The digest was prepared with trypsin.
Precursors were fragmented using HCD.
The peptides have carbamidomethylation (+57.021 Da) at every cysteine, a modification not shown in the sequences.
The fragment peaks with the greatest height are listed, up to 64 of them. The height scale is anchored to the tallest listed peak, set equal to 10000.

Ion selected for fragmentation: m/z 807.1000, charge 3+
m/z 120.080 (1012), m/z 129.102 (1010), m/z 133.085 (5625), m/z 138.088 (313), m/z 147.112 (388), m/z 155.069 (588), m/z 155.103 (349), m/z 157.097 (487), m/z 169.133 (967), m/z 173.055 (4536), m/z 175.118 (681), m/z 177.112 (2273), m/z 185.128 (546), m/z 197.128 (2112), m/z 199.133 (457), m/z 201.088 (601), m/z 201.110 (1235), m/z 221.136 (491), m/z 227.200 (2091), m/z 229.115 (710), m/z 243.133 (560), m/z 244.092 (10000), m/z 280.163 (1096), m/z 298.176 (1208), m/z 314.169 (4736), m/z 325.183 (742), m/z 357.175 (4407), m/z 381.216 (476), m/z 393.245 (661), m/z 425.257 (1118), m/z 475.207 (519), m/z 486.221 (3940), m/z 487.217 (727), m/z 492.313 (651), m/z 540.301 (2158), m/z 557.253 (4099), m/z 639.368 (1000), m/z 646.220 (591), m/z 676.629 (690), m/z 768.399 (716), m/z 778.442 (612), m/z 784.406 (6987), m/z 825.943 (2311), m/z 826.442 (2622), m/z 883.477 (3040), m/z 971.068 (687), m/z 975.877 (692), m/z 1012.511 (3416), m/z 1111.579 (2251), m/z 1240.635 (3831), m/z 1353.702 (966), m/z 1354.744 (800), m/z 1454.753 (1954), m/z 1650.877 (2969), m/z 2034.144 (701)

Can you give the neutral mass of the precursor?
A neutral mass of 2418.278 Da follows from (m/z − 1.00728) × 3.

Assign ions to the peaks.
120.080 = Imm-F | 169.133 = internal-VP-CO | 173.055 = b(1) | 175.118 = y(1) | 185.128 = internal-AL | 197.128 = internal-VP | 201.088 = internal-EA | 229.115 = internal-EV | 243.133 = internal-LE | 244.092 = b(2) | 280.163 = internal-PVT-H2O | 298.176 = internal-PVT | 314.169 = internal-ALE | 357.175 = b(3) | 425.257 = y(3) | 486.221 = b(4) | 540.301 = internal-PVTIE | 557.253 = b(5) | 639.368 = internal-PVTIEV | 784.406 = y(6) | 825.943 = y(14)++ | 826.442 = y(14)++ iso1 | 883.477 = y(7) | 1012.511 = y(8) | 1111.579 = y(9) | 1240.635 = y(10) | 1353.702 = y(11) | 1454.753 = y(12) | 1650.877 = y(14)

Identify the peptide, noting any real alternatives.
(carb)-EALEALVPVTIEVEVPFDLHR
Match confidence: 99%